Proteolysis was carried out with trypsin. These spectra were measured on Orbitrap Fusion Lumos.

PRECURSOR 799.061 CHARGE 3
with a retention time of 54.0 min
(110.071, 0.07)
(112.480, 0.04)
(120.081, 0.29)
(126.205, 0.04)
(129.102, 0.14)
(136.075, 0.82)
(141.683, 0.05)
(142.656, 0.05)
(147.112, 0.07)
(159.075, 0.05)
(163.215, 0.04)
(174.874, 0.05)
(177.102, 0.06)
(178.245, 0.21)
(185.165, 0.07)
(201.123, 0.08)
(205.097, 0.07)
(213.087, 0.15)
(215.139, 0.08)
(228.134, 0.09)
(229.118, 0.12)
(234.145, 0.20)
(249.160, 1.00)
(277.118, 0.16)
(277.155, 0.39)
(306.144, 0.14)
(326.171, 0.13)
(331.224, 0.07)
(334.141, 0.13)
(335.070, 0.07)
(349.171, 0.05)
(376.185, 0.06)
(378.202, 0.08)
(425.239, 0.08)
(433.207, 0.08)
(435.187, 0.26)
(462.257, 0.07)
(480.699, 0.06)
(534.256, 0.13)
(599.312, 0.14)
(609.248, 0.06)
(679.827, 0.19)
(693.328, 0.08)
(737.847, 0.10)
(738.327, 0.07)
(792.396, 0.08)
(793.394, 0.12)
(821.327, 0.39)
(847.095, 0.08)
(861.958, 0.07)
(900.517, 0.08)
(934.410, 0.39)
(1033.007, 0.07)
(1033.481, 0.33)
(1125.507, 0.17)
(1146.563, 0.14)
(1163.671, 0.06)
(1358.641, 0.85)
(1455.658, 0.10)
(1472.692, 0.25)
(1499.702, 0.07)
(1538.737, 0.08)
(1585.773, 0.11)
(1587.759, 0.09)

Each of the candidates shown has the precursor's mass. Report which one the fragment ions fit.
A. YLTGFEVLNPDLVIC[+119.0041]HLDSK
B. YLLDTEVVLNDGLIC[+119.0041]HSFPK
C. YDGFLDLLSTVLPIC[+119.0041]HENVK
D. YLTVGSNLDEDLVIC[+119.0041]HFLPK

Candidate A: YLTGFEVLNPDLVIC[+119.0041]HLDSK. Compare the matched b and y ions: 16 for A, 2 for B, 1 for C and 3 for D.

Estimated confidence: 90%
Ion assignments:
  147.112 y1
  234.145 y2
  349.171 y3
  462.257 y4
  599.312 y5
  821.327 y6
  934.410 y7
  1033.481 y8
  1146.563 y9
  1358.641 y11
  679.827 y11 2+
  1472.692 y12
  1585.773 y13
  793.394 y13 2+
  277.155 b2
  378.202 b3
  129.102 y1-H2O
  1455.658 y12-NH3
  693.328 b6-H2O
  792.396 b7-H2O
  249.160 a2
  159.075 TG internal
  177.102 GF-CO internal
  201.123 EV-CO internal
  205.097 GF internal
  213.087 PD internal
  215.139 LT internal
  228.134 LN internal
  229.118 EV internal
  277.118 FE internal
  306.144 TGF internal
  326.171 PDL internal
  334.141 GFE internal
  376.185 FEV internal
  425.239 PDLV internal
  433.207 GFEV internal
  435.187 TGFE internal
  110.071 imm(H)
  120.081 imm(F)
  136.075 imm(Y)